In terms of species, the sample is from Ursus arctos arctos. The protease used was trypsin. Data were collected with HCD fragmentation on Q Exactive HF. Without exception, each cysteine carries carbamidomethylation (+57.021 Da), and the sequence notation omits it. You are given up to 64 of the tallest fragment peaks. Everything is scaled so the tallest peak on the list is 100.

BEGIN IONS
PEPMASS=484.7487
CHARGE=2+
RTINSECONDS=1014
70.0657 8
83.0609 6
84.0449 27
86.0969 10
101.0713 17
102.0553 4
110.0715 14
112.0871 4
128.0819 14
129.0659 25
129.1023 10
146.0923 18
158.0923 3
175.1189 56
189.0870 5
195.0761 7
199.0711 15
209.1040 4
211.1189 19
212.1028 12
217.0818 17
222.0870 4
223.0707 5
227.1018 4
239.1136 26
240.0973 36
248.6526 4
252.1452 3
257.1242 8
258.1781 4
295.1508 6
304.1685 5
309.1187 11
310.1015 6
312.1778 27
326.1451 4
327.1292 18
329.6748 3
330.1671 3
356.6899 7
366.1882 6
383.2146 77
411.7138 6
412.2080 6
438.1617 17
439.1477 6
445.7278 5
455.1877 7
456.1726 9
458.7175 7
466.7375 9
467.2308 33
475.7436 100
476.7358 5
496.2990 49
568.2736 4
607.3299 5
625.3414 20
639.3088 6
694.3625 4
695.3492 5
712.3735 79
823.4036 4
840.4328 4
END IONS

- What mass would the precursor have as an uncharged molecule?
  It comes to 967.483 Da, via (m/z − 1.00728) × 2.

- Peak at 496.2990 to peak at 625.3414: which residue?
  The residue mass of glutamate (E) is 129.0426, which matches the gap of 129.0424.

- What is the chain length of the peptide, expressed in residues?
  It contains 8 residues.

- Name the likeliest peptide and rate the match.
  1) QQSEIAHR (very strong, 99%)

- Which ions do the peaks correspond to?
  immonium E-H2O 84.0449
immonium L/I 86.0969
a1+ 101.0713
immonium E 102.0553
immonium H 110.0715
immonium R-NH3 112.0871
y1-NH3+ 158.0923
y1+ 175.1189
int. SE-CO 189.0870
int. SE-H2O 199.0711
int. AH 209.1040
int. SE 217.0818
b2-H2O+ 239.1136
b2-NH3+ 240.0973
y4++ 248.6526
b2+ 257.1242
y2-NH3+ 295.1508
y5-H2O++ 304.1685
y2+ 312.1778
b3-H2O+ 326.1451
b3-NH3+ 327.1292
int. SEI 330.1671
y6++ 356.6899
y3-NH3+ 366.1882
y3+ 383.2146
y7-H2O++ 411.7138
y7-NH3++ 412.2080
b4-H2O+ 455.1877
b4-NH3+ 456.1726
p-H2O++ 475.7436
y4+ 496.2990
b5-H2O+ 568.2736
y5-H2O+ 607.3299
y5+ 625.3414
b6-H2O+ 639.3088
y6-H2O+ 694.3625
y6-NH3+ 695.3492
y6+ 712.3735
y7-NH3+ 823.4036
y7+ 840.4328

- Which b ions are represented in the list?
  b2.

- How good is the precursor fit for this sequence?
  With a calculated m/z of 484.7490, the error comes to -0.7 ppm.

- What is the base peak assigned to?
  Identity of m/z 475.7436: p-H2O++ - the whole peptide after loss of water.